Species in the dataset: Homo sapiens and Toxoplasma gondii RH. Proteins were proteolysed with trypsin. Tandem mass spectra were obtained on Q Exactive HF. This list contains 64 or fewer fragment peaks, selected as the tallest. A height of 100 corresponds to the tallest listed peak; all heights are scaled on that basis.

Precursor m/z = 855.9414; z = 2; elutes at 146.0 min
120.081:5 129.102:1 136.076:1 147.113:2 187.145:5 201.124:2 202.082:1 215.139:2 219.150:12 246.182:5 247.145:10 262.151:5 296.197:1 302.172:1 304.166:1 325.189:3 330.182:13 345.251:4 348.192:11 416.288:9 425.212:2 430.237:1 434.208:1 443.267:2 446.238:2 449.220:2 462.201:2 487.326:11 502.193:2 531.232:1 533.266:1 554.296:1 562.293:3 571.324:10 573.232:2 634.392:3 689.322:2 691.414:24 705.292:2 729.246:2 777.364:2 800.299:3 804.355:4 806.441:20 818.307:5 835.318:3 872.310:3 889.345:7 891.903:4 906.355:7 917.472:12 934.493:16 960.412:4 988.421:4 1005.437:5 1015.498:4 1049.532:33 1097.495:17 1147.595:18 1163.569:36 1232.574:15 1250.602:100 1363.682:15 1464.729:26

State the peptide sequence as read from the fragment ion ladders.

Neutral precursor mass: 1709.868 Da, from m/z 855.9414 at charge 2+.

Reading from the C-terminal end, the y series starts at water plus a proton (19.018):
y1 147.113: +128.095 = K
y2 246.182: +99.069 = V
y3 345.251: +99.069 = V
y4 416.288: +71.037 = A
y5 487.326: +71.038 = A
y6 634.392: +147.066 = F
y7 691.414: +57.022 = G
y8 806.441: +115.027 = D
y9 934.493: +128.052 = Q
y10 1049.532: +115.039 = D
y11 1163.569: +114.037 = N
y12 1250.602: +87.033 = S
y13 1363.682: +113.080 = L/I
y14 1464.729: +101.047 = T
From the final y ion to the whole peptide (MH+): 246.15 = a gap (could be F + V, in either order)

Reading the b ions from the N-terminus, with a proton (1.007) as the start:
b2 247.145: +246.138 = a gap (could be F + V, in either order)
b3 348.192: +101.047 = T

From these steps alone: [246.138]TLSNDQDGFAAVVK. Any L could be I.

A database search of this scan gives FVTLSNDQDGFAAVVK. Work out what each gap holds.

The gap of 246.138 is FV, calculated 246.137.
Its calculated mass is 1709.862 Da, and the precursor gives 1709.868.

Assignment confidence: 99%
Peak annotations: {"120.081": "imm F", "129.102": "y1-H2O", "147.113": "y1", "187.145": "internal TL-CO", "201.124": "internal VT", "202.082": "internal SN", "215.139": "internal TL", "219.150": "a2", "246.182": "y2", "247.145": "b2", "302.172": "internal TLS", "330.182": "b3-H2O", "345.251": "y3", "348.192": "b3", "416.288": "y4", "443.267": "b4-H2O", "487.326": "y5", "634.392": "y6", "691.414": "y7", "806.441": "y8", "917.472": "y9-NH3", "934.493": "y9", "1049.532": "y10", "1163.569": "y11", "1250.602": "y12", "1363.682": "y13", "1464.729": "y14"}